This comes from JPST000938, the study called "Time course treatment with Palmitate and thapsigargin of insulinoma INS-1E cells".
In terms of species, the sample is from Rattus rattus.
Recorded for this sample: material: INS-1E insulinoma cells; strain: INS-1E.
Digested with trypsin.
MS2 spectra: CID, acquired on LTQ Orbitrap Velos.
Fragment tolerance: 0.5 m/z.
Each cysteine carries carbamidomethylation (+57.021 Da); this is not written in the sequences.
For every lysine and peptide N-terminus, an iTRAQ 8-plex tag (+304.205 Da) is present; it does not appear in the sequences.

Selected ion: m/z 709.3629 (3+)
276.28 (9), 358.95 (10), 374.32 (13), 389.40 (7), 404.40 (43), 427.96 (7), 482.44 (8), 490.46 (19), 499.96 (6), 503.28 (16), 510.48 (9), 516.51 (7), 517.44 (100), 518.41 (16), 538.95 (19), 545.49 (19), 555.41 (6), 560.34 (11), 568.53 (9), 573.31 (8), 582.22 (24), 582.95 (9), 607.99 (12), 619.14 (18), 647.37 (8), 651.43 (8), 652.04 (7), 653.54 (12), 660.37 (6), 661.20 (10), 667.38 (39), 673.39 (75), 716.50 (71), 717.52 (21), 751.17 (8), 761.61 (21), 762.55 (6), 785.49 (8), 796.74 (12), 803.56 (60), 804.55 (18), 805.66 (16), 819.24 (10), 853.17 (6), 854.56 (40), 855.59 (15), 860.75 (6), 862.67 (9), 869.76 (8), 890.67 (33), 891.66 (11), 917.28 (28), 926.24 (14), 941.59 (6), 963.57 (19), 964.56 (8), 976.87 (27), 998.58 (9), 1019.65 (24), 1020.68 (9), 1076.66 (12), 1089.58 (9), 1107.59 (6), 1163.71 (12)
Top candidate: VLPFEEGSCSPETLTR (99%)
PTMs: only the fixed ones | Calculated mass: 2125.0668 Da | Precursor mass error: +0.0 ppm | Matched intensity: 62% | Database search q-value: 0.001 | Protein match: WD repeat-containing protein 81 (Wdr81, D4A929)
Interpreted peaks: y2 = 276.28 | y6++ = 358.95 | y3 = 389.40 | b1 = 404.40 | y8++ = 482.44 | y4 = 490.46 | b2 = 517.44 | b2 isotope = 518.41 | y10-H2O++ = 545.49 | y11++ = 619.14 | b9-H2O++ = 653.54 | y6 = 716.50 | y6 isotope = 717.52 | b4 = 761.61 | b4 isotope = 762.55 | y7-H2O = 785.49 | y7 = 803.56 | y7 isotope = 804.55 | b12++ = 819.24 | y15-H2O++ = 853.17 | b13-H2O++ = 860.75 | b13++ = 869.76 | b5 = 890.67 | b5 isotope = 891.66 | b14-H2O++ = 917.28 | b14++ = 926.24 | y8 = 963.57 | y8 isotope = 964.56 | b15++ = 976.87 | b6 = 1019.65 | b6 isotope = 1020.68 | b7 = 1076.66 | y10-H2O = 1089.58 | y10 = 1107.59 | b8 = 1163.71